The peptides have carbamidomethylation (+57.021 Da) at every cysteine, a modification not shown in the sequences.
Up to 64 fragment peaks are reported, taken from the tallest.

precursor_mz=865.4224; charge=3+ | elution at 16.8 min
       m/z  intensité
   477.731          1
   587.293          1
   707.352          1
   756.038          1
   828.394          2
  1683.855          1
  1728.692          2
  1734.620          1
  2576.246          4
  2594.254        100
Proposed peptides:
  LTDSGIGMHVGPVFQTPQSHGCIR | 60%
Measured neutral mass: 2593.245 Da
Ion assignments: 477.73 y8(2+), 587.29 b6, 2594.25 p

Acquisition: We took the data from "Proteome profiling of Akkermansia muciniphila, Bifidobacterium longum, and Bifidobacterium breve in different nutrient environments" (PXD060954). Sample organism: Akkermansia muciniphila ATCC BAA-835. The sample: strain: ATCC BAA-835; treatment: monoculture; medium: BHI base medium; material: cell pellet; time: 24 h. The digest was prepared with trypsin. These spectra were measured on timsTOF Pro.